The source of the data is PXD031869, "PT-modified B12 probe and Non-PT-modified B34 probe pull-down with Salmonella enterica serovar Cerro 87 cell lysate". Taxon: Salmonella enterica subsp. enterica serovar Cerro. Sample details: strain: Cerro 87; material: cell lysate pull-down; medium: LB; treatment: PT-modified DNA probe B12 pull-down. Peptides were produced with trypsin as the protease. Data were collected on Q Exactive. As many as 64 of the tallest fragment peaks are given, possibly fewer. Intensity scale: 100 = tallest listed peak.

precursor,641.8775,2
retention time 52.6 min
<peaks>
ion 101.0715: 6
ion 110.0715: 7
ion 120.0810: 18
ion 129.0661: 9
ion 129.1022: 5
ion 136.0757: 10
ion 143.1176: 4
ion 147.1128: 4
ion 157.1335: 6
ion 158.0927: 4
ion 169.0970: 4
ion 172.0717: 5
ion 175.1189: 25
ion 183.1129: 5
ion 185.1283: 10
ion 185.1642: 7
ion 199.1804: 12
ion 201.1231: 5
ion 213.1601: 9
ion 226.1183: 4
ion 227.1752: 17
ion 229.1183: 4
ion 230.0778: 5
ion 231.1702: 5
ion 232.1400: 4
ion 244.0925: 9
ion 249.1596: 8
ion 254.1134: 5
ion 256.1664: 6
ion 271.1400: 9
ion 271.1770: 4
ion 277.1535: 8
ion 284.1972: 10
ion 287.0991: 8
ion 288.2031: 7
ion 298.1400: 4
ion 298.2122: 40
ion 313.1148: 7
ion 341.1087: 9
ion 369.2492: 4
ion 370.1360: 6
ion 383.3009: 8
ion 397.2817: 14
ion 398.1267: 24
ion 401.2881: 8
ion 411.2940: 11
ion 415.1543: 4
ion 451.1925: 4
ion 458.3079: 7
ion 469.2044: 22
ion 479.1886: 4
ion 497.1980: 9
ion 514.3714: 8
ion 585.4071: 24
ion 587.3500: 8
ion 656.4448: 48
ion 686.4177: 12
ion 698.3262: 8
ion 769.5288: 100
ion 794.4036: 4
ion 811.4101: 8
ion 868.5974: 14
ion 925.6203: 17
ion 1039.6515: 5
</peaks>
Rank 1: AGDNGVLAALLLR - 99%
Mods: none; Formula: C56H99N17O17; Calculated monoisotopic mass: 1281.7405 Da; Share of listed intensity explained: 68%; Bonds covered: 11 of 12; Protein match: Regulator of RpoS (rssB, A0A2T9QFI6); Residues: 208-220; Stretches of unproven order: A1-G2
Peaks accounted for: y(1) 175.1189, y(2) 288.2031, y(3) 401.2881, y(4) 514.3714, y(5) 585.4071, y(6) 656.4448, y(7) 769.5288, y(8) 868.5974, y(9) 925.6203, b(2) 129.0661, b(3) 244.0925, b(5) 415.1543, y(1)-17 158.0927, y(2)-17 271.1770, b(4)-17 341.1087, b(5)-17 398.1267, b(6)-17 497.1980, a(2) 101.0715, LA-28 internal 157.1335, NG internal 172.0717, LA internal 185.1283, VL-28 internal 185.1642, LL-28 internal 199.1804, VL internal 213.1601, LL internal 227.1752, DN internal 230.0778, LAA internal 256.1664, NGV internal 271.1400, VLA internal 284.1972, GDN internal 287.0991, ALL internal 298.2122, LAAL internal 369.2492, ALLL internal 411.2940